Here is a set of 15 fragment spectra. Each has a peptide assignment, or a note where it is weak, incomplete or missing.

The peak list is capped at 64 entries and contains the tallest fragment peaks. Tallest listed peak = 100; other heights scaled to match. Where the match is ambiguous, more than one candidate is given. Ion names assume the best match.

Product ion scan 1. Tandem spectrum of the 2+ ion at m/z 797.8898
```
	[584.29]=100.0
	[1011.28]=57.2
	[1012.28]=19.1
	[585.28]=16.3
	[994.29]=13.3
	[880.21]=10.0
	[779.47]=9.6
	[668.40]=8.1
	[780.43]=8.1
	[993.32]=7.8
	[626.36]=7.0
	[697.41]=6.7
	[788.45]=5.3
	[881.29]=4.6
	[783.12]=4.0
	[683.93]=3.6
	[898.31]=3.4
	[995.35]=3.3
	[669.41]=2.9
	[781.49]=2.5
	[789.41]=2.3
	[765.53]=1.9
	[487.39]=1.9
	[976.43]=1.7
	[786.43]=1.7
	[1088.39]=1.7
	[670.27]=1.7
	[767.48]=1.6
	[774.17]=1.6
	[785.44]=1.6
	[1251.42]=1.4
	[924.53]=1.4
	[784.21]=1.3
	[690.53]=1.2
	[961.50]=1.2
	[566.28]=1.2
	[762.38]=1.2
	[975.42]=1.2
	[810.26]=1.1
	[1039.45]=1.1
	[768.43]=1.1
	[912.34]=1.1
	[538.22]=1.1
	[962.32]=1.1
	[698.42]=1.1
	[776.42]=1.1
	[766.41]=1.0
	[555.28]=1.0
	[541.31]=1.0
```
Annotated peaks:
- 584.29: y_5
- 697.41: y_6
- 626.36: y_11++
- 683.93: y_12++
- 898.31: b_8
- 1011.28: b_9
- 880.21: b_8-H2O
- 993.32: b_9-H2O
- 994.29: b_9-NH3
- 585.28: y_5 13C
- 698.42: y_6 13C
- 995.35: b_9-NH3 13C
- 1012.28: b_9 13C
Possible peptides:
#1 EVDPDDNLLPPSQR (prob. 0.99)
Modifications: none

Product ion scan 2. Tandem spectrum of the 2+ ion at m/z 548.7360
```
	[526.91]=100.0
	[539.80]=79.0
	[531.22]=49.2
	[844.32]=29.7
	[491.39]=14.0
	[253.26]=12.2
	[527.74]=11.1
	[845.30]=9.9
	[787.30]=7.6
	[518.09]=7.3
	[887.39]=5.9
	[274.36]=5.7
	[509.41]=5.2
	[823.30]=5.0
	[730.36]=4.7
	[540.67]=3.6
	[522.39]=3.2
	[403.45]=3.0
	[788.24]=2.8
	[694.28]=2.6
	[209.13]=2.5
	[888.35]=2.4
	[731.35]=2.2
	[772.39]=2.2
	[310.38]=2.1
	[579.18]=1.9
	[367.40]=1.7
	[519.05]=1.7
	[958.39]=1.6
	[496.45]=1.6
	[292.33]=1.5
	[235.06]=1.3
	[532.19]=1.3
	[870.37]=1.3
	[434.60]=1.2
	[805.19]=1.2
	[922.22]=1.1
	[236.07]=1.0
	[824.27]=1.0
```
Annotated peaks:
- 274.36: y_2
- 403.45: y_3
- 518.09: y_4
- 730.36: y_6
- 787.30: y_7
- 844.32: y_8
- 491.39: y_9++
- 253.26: b_2
- 310.38: b_3
- 694.28: b_7
- 823.30: b_8
- 539.80: p-H2O++
- 519.05: y_4 13C
- 731.35: y_6 13C
- 788.24: y_7 13C
- 824.27: b_8 13C
- 845.30: y_8 13C
Possible peptides:
#1 DHGGPDDEVR (prob. 0.99)
Modifications: none

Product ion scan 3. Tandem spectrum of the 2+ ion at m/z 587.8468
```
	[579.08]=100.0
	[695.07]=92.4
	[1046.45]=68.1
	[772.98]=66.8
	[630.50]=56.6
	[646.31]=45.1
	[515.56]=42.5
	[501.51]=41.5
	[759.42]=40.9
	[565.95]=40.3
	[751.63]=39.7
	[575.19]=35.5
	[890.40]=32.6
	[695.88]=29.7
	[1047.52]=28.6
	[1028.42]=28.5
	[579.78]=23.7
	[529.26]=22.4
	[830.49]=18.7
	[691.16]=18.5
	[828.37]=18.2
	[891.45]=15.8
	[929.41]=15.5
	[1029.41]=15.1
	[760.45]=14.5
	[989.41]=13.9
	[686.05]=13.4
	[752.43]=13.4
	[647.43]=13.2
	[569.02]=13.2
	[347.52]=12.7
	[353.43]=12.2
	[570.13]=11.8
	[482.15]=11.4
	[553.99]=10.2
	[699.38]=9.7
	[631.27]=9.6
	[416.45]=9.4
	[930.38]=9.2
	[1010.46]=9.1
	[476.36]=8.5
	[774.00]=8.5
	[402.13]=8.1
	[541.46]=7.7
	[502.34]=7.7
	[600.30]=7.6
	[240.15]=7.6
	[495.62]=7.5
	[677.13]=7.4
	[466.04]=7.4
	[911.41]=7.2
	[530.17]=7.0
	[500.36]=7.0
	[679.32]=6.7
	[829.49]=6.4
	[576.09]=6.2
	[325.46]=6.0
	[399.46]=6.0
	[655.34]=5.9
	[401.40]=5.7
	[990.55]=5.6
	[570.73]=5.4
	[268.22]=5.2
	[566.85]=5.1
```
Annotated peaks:
- 575.19: y_5
- 646.31: y_6
- 759.42: y_7
- 890.40: y_8
- 989.41: y_9
- 1046.45: y_10
- 529.26: b_5
- 600.30: b_6
- 699.38: b_7
- 828.37: b_8
- 929.41: b_9
- 1028.42: b_10
- 268.22: b_3-NH3
- 911.41: b_9-H2O
- 1010.46: b_10-H2O
- 579.08: p-H2O++
- 530.17: b_5 13C
- 576.09: y_5 13C
- 647.43: y_6 13C
- 760.45: y_7 13C
- 829.49: b_8 13C
- 891.45: y_8 13C
- 930.38: b_9 13C
- 990.55: y_9 13C
- 1029.41: b_10 13C
- 1047.52: y_10 13C
Possible peptides:
#1 KGVMLAVETVK (prob. 0.99)
Modifications: none

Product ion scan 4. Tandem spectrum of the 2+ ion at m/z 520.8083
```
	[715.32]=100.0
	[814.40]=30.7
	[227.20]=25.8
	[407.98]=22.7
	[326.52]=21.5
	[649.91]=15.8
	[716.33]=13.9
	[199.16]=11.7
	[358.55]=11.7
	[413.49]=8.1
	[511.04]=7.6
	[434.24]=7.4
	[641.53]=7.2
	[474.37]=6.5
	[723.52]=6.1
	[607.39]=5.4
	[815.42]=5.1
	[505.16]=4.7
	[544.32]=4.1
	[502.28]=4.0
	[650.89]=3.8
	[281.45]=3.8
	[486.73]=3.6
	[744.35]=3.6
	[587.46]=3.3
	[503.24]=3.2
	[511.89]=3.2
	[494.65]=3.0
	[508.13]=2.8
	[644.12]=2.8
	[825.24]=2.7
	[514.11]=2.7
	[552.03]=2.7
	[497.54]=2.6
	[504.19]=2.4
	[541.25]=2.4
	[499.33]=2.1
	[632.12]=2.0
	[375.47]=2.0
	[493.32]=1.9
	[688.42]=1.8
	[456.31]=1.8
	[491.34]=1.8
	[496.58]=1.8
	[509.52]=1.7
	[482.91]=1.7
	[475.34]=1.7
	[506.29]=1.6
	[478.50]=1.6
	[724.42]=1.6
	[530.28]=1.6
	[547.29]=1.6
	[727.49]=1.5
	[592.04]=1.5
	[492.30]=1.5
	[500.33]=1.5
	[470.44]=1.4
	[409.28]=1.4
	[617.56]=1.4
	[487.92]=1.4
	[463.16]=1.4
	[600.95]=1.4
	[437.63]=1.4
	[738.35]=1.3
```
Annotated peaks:
- 434.24: y_4
- 715.32: y_7
- 358.55: y_7++
- 814.40: y_8
- 407.98: y_8++
- 227.20: b_2
- 607.39: b_6
- 199.16: a_2
- 723.52: a_8
- 716.33: y_7 13C
- 815.42: y_8 13C
Possible peptides:
#1 IIVPALGSDR (prob. 0.90)
Modifications: none

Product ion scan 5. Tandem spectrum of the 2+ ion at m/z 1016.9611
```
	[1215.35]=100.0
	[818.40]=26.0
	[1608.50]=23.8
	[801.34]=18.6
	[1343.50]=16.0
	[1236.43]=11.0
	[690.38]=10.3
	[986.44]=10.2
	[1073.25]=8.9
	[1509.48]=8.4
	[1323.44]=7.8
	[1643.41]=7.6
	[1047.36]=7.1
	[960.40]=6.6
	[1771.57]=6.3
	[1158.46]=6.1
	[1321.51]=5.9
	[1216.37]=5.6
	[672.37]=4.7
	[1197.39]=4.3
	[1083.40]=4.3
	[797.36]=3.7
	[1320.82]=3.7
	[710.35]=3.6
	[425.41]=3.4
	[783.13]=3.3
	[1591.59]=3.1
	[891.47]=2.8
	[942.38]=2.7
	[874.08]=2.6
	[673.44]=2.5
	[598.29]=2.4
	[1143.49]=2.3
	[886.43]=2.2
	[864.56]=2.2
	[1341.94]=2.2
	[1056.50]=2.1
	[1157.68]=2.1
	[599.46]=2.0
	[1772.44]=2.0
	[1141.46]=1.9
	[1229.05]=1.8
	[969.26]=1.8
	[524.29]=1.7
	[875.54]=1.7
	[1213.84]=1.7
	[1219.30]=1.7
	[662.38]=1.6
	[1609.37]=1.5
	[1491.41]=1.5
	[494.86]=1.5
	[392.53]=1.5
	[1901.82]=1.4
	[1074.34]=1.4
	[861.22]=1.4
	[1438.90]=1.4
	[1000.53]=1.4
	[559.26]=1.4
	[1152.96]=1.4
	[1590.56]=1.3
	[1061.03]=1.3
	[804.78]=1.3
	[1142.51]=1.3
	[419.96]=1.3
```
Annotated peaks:
- 710.35: y_5
- 797.36: y_6
- 960.40: y_7
- 1047.36: y_8
- 1215.35: y_10
- 1343.50: y_11
- 690.38: b_5
- 818.40: b_6
- 986.44: b_8
- 1073.25: b_9
- 1236.43: b_10
- 1323.44: b_11
- 1509.48: b_12
- 1608.50: b_13
- 1771.57: b_14
- 942.38: y_7-H2O
- 1197.39: y_10-H2O
- 672.37: b_5-H2O
- 801.34: b_6-NH3
- 1056.50: b_9-NH3
- 1591.59: b_13-NH3
- 673.44: b_5-H2O 13C
- 1074.34: b_9 13C
- 1216.37: y_10 13C
- 1609.37: b_13 13C
- 1772.44: b_14 13C
Possible peptides:
#1 EIFNWQPASYSWVYEN (prob. 0.99)
Modifications: none

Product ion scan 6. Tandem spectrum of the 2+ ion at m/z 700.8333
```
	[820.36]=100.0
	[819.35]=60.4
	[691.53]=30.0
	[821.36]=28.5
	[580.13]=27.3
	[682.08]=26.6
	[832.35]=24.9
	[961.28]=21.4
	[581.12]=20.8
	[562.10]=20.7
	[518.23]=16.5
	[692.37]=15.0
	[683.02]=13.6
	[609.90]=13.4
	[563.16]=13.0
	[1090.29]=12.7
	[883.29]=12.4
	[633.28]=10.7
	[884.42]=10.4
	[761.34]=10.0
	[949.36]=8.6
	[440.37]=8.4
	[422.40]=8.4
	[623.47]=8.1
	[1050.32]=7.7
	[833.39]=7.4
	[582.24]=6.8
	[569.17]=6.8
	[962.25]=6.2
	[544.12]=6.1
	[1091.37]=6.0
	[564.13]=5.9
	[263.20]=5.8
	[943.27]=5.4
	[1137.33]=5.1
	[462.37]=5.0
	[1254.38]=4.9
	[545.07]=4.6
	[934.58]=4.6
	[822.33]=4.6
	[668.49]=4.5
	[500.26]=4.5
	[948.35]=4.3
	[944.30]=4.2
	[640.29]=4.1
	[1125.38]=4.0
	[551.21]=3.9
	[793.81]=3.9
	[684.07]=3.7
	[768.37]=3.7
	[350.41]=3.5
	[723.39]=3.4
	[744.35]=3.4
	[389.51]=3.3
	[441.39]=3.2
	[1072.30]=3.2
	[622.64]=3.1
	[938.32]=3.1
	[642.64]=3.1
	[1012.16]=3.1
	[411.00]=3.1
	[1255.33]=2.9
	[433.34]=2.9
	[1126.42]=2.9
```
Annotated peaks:
- 518.23: y_4
- 633.28: y_5
- 761.34: y_6
- 832.35: y_7
- 961.28: y_8
- 609.90: y_10++
- 569.17: b_5
- 640.29: b_6
- 768.37: b_7
- 883.29: b_8
- 1125.38: b_10
- 1254.38: b_11
- 500.26: y_4-H2O
- 744.35: y_6-NH3
- 551.21: b_5-H2O
- 833.39: y_7 13C
- 962.25: y_8 13C
- 1126.42: b_10 13C
- 1255.33: b_11 13C
Possible peptides:
#1 (-17.03)-QAKEEAQDEIEK (prob. 0.99)
Modifications: cyclisation to pyroglutamate on the N-terminus

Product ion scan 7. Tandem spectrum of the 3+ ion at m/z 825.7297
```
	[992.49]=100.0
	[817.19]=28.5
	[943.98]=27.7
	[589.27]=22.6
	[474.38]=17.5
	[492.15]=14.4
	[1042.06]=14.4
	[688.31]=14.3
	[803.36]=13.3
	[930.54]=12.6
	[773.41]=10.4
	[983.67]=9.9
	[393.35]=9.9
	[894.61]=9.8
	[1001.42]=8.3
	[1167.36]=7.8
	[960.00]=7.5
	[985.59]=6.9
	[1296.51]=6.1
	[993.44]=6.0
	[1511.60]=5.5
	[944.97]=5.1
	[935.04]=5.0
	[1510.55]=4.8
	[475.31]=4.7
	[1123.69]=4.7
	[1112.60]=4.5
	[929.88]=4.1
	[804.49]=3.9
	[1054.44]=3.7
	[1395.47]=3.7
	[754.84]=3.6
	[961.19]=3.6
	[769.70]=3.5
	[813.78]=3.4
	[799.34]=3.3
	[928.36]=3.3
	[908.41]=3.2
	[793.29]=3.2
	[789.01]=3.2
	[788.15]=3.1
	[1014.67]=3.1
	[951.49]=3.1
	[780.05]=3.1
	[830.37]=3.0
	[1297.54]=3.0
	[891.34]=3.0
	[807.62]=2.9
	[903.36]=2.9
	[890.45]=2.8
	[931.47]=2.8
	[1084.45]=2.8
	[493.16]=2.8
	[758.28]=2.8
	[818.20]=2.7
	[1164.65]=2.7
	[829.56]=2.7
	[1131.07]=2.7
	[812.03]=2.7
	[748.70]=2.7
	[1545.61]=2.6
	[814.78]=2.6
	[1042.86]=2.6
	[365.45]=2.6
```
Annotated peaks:
- 474.38: y_4
- 688.31: y_6
- 817.19: y_7
- 930.54: y_8
- 992.49: y_18++
- 1042.06: y_19++
- 1123.69: y_20++
- 393.35: b_3
- 492.15: b_4
- 803.36: b_7
- 890.45: b_8
- 1545.61: b_14
- 773.41: b_14++
- 894.61: b_16++
- 1001.42: b_18++
- 799.34: y_7-H2O
- 983.67: y_18-H2O++
- 589.27: y_5 or b_5
- 943.98: y_17++ or b_17++
- 475.31: y_4 13C
- 493.16: b_4 13C
- 804.49: b_7 13C
- 818.20: y_7 13C
- 931.47: y_8 13C
Possible peptides:
#1 DNYVPDVSALEQDVIEVDPETK (prob. 0.99)
Modifications: none

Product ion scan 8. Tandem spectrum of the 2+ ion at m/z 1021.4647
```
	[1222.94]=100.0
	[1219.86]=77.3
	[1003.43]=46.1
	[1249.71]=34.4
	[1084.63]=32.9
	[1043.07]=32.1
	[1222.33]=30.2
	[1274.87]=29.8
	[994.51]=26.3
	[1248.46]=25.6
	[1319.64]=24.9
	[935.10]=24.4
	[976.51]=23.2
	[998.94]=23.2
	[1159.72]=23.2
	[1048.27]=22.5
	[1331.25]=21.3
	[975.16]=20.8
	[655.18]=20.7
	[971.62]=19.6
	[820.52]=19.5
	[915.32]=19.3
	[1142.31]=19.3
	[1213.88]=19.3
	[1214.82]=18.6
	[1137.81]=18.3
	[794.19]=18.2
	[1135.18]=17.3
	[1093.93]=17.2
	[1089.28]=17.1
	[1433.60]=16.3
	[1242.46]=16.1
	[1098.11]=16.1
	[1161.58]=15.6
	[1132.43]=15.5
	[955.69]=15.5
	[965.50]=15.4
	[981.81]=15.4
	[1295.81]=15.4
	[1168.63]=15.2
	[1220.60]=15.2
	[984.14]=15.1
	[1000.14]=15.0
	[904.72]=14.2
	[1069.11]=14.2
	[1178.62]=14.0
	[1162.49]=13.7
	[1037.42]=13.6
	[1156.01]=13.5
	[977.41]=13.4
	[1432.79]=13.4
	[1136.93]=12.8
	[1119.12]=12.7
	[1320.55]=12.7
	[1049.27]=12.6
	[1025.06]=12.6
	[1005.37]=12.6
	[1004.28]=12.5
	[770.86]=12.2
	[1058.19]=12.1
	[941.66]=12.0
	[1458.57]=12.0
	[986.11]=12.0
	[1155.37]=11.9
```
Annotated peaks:
- 820.52: y_8
- 976.51: y_10
- 1161.58: y_12
- 1248.46: y_13
- 1319.64: y_14
- 1432.79: y_15
- 794.19: b_7
- 1222.33: b_12
- 1162.49: y_12 13C
- 1320.55: y_14 13C
Possible peptides:
#1 MPC(+45.99)MTIASNAGVDASMVVAK (prob. 0.90)
Modifications: methylthio (MMTS) blocking on C3

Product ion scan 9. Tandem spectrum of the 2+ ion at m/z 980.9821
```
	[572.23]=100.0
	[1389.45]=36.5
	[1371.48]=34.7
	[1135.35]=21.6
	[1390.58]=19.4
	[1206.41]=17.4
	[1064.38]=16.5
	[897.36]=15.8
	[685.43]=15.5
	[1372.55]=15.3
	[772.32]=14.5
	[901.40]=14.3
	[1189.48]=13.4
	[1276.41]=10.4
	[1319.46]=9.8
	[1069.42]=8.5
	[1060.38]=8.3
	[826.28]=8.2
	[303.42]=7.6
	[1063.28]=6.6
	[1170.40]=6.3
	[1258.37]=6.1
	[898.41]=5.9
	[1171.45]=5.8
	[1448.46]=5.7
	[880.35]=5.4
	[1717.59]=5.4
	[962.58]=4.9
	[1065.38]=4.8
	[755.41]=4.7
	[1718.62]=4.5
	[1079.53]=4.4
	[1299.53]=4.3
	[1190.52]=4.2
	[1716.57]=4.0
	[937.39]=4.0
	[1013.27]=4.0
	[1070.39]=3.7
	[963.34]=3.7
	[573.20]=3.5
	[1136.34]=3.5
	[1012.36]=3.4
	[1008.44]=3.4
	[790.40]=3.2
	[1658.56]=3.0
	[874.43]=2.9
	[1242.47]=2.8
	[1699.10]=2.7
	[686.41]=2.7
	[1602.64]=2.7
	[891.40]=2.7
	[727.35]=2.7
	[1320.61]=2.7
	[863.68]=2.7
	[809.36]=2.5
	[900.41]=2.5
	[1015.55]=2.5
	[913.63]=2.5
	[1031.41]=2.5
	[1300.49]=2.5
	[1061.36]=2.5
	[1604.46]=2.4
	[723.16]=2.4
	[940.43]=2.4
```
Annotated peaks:
- 572.23: y_5
- 685.43: y_6
- 772.32: y_7
- 901.40: y_8
- 1064.38: y_9
- 1135.35: y_10
- 1206.41: y_11
- 1319.46: y_12
- 1448.46: y_13
- 755.41: b_7
- 826.28: b_8
- 897.36: b_9
- 1060.38: b_10
- 1189.48: b_11
- 1276.41: b_12
- 1389.45: b_13
- 1658.56: b_16
- 809.36: b_8-NH3
- 880.35: b_9-NH3
- 1258.37: b_12-H2O
- 1371.48: b_13-H2O
- 727.35: a_7
- 573.20: y_5 13C
- 686.41: y_6 13C
- 898.41: b_9 13C
- 1061.36: b_10 13C
- 1065.38: y_9 13C
- 1136.34: y_10 13C
- 1190.52: b_11 13C
- 1320.61: y_12 13C
- 1390.58: b_13 13C
Possible peptides:
#1 VQEGVEIAAYESIPGDQR (prob. 0.99)
Modifications: none

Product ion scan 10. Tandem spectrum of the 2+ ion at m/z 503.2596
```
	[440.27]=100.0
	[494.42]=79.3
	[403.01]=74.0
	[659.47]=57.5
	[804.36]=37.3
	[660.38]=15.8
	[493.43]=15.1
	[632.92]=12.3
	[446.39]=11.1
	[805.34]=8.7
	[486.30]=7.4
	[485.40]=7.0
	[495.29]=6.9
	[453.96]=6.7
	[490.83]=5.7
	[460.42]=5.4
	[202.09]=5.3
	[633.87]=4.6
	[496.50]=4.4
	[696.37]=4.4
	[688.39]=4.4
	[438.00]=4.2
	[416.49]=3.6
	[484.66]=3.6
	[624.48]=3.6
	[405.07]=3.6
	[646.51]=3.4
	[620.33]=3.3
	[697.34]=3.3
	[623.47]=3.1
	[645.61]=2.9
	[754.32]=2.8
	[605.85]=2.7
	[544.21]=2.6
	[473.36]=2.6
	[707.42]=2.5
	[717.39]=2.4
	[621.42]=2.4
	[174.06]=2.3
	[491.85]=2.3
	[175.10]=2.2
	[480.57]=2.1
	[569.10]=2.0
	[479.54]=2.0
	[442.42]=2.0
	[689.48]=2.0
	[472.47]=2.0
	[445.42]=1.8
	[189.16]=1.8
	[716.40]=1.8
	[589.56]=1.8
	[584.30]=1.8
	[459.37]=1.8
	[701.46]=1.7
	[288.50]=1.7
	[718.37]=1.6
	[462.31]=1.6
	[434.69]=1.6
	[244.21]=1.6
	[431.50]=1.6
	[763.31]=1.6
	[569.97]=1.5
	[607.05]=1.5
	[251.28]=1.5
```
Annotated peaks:
- 544.21: y_4
- 707.42: y_5
- 804.36: y_6
- 403.01: y_6++
- 446.39: y_7++
- 202.09: b_2
- 174.06: a_2
- 494.42: p-H2O++
- 805.34: y_6 13C
Possible peptides:
#1 NSPYQQLR (prob. 0.95)
Modifications: none

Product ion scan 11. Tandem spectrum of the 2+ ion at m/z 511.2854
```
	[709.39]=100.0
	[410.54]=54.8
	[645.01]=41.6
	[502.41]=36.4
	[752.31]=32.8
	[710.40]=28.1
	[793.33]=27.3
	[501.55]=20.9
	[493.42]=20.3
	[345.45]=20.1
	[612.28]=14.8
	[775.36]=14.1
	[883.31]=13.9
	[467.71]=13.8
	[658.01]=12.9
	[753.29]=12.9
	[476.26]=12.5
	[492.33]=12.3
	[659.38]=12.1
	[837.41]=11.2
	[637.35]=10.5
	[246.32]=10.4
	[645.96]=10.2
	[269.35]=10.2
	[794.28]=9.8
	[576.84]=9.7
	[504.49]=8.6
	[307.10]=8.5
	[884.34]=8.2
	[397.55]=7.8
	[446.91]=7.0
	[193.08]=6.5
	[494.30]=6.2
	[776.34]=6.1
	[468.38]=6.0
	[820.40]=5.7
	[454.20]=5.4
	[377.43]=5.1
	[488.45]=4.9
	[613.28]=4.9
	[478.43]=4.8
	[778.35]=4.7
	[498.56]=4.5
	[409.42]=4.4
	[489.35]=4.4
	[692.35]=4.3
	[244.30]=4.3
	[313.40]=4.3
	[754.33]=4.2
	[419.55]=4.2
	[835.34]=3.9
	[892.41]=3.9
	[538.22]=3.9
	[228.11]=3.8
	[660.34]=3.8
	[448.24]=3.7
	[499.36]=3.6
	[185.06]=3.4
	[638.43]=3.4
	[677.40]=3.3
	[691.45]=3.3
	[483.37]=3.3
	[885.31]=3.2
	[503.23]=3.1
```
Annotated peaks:
- 244.30: y_2
- 612.28: y_6
- 709.39: y_7
- 837.41: y_8
- 467.71: y_9++
- 185.06: b_2
- 677.40: b_7
- 778.35: b_8
- 691.45: y_7-H2O
- 692.35: y_7-NH3
- 820.40: y_8-NH3
- 659.38: b_7-H2O
- 502.41: p-H2O++
- 613.28: y_6 13C
- 710.40: y_7 13C
Possible peptides:
#1 SPQPPAVTPK (prob. 0.80)
#2 something else (prob. 0.20)

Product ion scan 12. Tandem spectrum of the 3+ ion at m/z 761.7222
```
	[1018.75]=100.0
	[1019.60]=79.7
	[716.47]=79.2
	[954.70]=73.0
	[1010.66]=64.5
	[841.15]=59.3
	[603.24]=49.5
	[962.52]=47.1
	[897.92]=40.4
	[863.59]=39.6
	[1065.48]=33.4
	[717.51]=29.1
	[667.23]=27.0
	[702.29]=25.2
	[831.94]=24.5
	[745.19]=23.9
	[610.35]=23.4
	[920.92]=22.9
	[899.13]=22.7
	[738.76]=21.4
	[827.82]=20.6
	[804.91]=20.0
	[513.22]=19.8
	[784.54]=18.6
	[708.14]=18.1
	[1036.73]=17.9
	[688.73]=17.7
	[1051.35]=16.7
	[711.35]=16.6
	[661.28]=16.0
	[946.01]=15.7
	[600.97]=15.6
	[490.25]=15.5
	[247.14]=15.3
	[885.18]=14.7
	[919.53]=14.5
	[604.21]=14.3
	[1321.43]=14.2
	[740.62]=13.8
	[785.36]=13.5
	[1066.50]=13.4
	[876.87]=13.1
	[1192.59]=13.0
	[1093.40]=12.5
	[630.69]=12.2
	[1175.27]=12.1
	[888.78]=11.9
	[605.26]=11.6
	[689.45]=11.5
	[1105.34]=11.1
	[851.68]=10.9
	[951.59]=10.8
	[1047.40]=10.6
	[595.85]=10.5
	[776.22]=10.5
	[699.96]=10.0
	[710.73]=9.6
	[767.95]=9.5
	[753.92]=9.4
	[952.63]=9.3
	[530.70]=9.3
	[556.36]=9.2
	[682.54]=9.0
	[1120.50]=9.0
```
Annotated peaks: nothing assigned
Possible peptides: not identified

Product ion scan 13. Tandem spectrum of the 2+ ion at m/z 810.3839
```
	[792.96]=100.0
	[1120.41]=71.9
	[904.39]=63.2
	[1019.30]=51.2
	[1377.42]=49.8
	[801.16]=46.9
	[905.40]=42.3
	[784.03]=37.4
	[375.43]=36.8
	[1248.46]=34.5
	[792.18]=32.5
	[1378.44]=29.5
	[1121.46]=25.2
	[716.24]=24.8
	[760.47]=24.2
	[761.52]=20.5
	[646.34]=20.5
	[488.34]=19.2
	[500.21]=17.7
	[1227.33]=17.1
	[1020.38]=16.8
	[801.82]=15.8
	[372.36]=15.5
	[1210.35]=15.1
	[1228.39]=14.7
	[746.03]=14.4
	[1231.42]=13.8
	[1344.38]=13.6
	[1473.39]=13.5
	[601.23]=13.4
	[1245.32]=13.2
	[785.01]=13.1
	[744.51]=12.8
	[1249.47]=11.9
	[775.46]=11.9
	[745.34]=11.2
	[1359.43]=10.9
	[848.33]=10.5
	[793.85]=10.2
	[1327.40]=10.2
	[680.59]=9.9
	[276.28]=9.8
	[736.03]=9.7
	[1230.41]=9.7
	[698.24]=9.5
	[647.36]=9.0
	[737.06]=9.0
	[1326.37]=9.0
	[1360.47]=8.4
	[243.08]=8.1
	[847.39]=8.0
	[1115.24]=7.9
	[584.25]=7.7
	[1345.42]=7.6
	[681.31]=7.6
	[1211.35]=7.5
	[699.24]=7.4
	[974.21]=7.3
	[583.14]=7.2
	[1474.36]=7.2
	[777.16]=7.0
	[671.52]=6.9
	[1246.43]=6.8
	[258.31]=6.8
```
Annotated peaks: nothing assigned
Possible peptides: unknown

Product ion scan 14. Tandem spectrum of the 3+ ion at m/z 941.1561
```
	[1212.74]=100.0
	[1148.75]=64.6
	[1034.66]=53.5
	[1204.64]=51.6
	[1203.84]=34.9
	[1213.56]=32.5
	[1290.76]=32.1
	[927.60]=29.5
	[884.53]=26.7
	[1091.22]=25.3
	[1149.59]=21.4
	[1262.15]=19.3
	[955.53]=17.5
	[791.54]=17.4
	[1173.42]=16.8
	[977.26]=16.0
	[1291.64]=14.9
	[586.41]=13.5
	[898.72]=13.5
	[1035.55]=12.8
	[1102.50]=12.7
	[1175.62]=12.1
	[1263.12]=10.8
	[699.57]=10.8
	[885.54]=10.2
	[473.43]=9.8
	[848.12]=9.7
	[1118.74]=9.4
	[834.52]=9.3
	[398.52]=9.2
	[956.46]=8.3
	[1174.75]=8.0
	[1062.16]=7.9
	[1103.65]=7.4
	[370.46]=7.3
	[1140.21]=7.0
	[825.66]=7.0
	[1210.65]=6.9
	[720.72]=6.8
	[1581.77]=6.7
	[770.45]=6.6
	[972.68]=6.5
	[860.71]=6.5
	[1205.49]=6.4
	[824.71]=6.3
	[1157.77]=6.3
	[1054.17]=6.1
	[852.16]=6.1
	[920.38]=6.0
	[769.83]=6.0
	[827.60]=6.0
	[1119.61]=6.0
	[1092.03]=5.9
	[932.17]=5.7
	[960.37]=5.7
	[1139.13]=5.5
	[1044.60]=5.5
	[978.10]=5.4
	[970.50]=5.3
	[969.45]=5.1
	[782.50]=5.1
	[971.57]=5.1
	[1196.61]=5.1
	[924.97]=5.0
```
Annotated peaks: nothing assigned
Possible peptides: none found

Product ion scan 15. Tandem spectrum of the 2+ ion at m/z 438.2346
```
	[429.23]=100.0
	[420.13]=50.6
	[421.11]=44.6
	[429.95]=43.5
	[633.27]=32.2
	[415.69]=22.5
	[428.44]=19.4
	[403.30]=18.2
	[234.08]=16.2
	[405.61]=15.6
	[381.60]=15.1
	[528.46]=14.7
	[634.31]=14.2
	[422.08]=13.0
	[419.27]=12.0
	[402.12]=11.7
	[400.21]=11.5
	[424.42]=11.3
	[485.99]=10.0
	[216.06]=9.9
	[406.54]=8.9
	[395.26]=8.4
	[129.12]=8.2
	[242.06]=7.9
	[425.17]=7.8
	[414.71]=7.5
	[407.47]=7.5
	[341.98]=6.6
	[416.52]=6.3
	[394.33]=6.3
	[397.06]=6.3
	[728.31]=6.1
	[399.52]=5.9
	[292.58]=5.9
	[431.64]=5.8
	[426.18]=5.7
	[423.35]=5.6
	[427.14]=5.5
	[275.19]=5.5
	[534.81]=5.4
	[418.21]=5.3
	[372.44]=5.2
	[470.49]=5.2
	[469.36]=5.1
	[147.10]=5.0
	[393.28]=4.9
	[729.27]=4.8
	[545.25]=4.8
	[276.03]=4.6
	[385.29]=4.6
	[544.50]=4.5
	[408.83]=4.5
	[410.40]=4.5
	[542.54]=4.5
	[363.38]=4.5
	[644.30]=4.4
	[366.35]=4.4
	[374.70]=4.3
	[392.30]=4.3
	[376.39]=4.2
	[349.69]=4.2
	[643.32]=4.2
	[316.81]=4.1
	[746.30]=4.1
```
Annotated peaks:
- 147.10: y_1
- 234.08: y_2
- 633.27: y_5
- 746.30: y_6
- 528.46: b_4
- 129.12: y_1-H2O
- 216.06: y_2-H2O
- 728.31: y_6-H2O
- 429.23: p-H2O++
- 634.31: y_5 13C
Possible peptides:
#1 ELERNSK (prob. 0.75)
#2 something else (prob. 0.25)

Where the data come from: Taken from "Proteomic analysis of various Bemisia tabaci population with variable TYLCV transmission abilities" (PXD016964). Source organism: Bemisia tabaci. Adults ground in liquid nitrogen, TCA-acetone precipitation, urea solubilisation, DTT reduction, MMTS blocking, trypsin digestion, SPE desalting; nanoLC C18 on LTQ Orbitrap Velos, top-10 DDA, triplicate injections with blanks. Sample details: material: whole adult insects; medium: cotton seedlings. The digest was prepared with trypsin. Tandem mass spectra were obtained on LTQ Orbitrap Velos. Fragment masses are of low resolution, good to about 0.5 m/z.